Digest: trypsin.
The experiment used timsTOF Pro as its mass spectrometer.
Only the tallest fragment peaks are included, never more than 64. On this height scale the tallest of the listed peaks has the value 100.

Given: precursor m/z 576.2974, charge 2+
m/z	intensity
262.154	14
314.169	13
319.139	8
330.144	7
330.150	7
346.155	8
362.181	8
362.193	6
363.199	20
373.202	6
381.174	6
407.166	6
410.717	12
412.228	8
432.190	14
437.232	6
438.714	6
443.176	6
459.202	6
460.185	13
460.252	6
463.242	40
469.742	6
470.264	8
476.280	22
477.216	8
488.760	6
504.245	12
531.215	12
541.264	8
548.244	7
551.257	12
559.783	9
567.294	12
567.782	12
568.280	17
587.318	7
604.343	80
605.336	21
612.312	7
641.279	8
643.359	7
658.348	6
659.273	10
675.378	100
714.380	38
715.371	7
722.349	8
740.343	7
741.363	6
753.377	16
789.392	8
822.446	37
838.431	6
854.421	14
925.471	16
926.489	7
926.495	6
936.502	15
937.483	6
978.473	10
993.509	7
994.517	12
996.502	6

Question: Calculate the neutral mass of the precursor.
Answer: The value is 1150.580 Da, the product of (m/z − 1.00728) and 2.

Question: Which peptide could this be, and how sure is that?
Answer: SAGNFAQLTSR
Match probability: 99%
Runners-up: n/a

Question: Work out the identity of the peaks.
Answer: 675.38 [y6], 604.34 [y5], 822.45 [y7], 476.28 [y4], 363.20 [y3], 936.50 [y8], 262.15 [y2], 460.19 [b5-NH3], 567.29 [precursor-H2O++], 567.78 [precursor-NH3++], 531.22 [b6-NH3], 659.27 [b7-NH3], 789.39 [b8], 477.22 [b5], 319.14 [int GNF], 587.32 [y5-NH3], 548.24 [b6], 993.51 [y9], 330.14 [b4], 658.35 [y6-NH3], 459.20 [b5-H2O], 460.25 [int FAQL]

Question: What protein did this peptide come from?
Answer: Large ribosomal subunit protein uL2 (rplB, A0A5C6KWW5), residues 157 to 167.

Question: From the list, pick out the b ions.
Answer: b4, b5, b6 and b8.

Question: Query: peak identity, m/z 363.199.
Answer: The identity of the m/z 363.199 peak is y3: the last 3 residues (TSR), charge 1+.